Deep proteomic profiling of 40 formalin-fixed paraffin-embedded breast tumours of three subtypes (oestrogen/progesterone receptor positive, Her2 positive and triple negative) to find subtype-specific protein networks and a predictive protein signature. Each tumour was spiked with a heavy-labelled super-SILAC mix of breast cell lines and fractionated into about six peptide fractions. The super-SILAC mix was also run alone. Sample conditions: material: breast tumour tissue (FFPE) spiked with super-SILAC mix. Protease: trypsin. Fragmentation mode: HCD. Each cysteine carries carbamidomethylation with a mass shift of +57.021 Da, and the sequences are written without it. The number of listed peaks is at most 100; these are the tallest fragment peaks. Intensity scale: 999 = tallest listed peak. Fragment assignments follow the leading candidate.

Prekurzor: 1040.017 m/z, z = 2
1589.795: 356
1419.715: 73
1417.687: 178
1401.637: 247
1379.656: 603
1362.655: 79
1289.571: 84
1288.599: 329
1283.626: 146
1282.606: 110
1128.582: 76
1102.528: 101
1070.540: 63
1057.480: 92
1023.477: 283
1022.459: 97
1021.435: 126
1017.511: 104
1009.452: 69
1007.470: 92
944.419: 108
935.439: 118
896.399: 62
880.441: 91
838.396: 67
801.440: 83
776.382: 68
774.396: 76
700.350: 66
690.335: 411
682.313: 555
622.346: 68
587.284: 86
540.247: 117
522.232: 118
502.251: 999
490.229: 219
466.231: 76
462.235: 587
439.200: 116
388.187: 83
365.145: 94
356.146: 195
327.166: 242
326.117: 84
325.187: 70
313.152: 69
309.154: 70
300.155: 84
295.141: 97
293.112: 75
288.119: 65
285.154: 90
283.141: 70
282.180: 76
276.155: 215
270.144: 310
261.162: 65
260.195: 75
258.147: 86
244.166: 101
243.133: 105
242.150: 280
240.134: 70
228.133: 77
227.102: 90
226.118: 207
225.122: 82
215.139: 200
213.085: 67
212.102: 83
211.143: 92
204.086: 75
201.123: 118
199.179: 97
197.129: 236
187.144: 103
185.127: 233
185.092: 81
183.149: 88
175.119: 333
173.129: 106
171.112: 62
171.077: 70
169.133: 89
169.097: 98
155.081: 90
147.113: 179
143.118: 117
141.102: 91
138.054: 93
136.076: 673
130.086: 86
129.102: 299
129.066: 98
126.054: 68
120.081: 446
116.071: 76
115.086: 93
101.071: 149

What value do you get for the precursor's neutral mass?
Taking the proton mass 1.00728 off the m/z and then multiplying by 2 gives 2078.019 Da.

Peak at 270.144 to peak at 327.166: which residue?
Gap of 57.022 observed, consistent with residue mass 57.021 for glycine (G).

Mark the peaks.
- y1 +R, 175.12
- y5, 682.31
- y7 +FN[Deamidated], 944.42
- y8 +I, 1057.48
- y10 +PQ, 1282.61
- y11 +P, 1379.66
- y11(2+), 690.34
- y13 +PL, 1589.80
- b2 +PA, 169.10
- b3 +T, 270.14
- b4 +G, 327.17
- b5 +Y, 490.23
- b6 +P, 587.28
- b4-H2O, 309.15
- a2, 141.10
- a3, 242.15
- a5, 462.24
- immonium Q, 101.07
- immonium F, 120.08
- immonium Y, 136.08

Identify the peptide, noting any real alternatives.
PATGYPLPPQIFN[Deamidated]ESQYR (98%)